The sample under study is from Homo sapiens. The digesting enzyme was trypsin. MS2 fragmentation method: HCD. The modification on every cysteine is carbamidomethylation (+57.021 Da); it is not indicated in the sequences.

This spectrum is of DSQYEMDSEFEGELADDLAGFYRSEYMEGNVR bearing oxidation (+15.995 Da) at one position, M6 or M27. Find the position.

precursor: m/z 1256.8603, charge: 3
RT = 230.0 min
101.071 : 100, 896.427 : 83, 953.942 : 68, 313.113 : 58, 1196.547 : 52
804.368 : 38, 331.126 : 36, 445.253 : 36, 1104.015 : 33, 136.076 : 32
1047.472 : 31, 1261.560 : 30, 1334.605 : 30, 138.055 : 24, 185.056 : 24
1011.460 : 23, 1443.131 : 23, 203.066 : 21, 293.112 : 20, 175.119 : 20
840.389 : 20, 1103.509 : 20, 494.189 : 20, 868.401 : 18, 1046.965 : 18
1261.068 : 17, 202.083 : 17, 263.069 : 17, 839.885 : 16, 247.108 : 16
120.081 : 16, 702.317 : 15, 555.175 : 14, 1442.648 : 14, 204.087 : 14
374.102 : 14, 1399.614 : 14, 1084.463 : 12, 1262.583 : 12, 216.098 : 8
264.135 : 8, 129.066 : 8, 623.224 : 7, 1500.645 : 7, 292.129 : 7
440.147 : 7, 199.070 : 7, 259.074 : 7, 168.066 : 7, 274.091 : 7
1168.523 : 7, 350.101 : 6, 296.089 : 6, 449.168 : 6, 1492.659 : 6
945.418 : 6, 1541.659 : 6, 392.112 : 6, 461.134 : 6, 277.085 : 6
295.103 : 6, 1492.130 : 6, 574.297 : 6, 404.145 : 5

The modification resides on M6; written in full, DSQYEM(ox)DSEFEGELADDLAGFYRSEYMEGNVR. Evidence: y15(2+) at 896.427, y16(2+) at 953.942 and y21(2+) at 1196.547. Fits M6. Does not fit M27.

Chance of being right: 0.99
Annotated peaks: 101.071 is immonium Q; 896.427 is y15(2+); 953.942 is y16(2+); 313.113 is b3-18; 1196.547 is y21(2+); 804.368 is y13(2+); 331.126 is b3; 445.253 is y4; 1104.015 is y19(2+) 13C; 136.076 is immonium Y; 1047.472 is y18(2+) 13C; 1261.560 is y22(2+) 13C; 1334.605 is y23(2+); 185.056 is b2-18; 1011.460 is y17(2+); 203.066 is b2; 293.112 is YE internal; 175.119 is y1; 840.389 is y14(2+) 13C; 1103.509 is y19(2+); 494.189 is b4; 868.401 is y7; 1046.965 is y18(2+); 1261.068 is y22(2+); 263.069 is M(ox)D internal; 839.885 is y14(2+); 120.081 is immonium F; 702.317 is y11(2+); 555.175 is YEM(ox)D internal; 1442.648 is y25(2+); 374.102 is EM(ox)D-18 internal; 1084.463 is y9; 216.098 is SQ internal; 264.135 is QY-28 internal; 129.066 is AG internal; 623.224 is b5; 292.129 is QY internal; 440.147 is YEM(ox) internal; 259.074 is EM(ox)-18 internal; 350.101 is M(ox)DS internal; 392.112 is EM(ox)D internal; 277.085 is EM(ox) internal; 574.297 is y5